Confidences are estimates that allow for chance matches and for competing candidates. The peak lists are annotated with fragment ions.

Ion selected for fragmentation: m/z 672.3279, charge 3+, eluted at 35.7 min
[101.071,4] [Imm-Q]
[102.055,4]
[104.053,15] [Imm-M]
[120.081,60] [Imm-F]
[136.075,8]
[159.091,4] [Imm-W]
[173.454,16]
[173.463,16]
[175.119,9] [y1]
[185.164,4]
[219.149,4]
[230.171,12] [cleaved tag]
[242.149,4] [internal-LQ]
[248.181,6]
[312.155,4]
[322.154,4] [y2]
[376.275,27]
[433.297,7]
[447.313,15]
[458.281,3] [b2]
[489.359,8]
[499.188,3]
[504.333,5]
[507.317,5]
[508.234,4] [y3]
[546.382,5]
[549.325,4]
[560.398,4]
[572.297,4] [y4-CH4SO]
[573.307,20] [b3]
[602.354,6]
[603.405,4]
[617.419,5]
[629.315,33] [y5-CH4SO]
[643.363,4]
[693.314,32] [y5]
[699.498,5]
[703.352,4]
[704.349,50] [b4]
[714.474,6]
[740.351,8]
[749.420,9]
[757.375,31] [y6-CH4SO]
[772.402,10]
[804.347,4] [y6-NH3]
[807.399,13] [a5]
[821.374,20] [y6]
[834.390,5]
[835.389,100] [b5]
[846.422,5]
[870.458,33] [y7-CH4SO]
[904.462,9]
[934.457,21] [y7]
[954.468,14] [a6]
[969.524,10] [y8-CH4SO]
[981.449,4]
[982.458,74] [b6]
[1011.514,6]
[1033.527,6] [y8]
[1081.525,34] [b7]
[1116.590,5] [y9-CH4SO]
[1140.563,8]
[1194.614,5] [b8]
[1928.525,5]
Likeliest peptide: (tmt)-IDDMMFVLQGQWM(ox)R
P(correct): 0.99
Chemical formula: C86[13C]4H140N21[15N]O24S3
Intensity explained: 72%
Protein match: Cytochrome b-c1 complex subunit 1, mitochondrial (UQCRC1, P31930)
Measured neutral mass: 2013.962 Da
Residues the ladder does not order: I1-D2, G10-Q11

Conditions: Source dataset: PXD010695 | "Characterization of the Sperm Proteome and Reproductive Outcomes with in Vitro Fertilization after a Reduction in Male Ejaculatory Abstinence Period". The material is from Homo sapiens. Sample conditions: material: sperm from semen; clinical group: normal. The enzyme used for digestion was trypsin. Data were collected with HCD fragmentation on Orbitrap Fusion.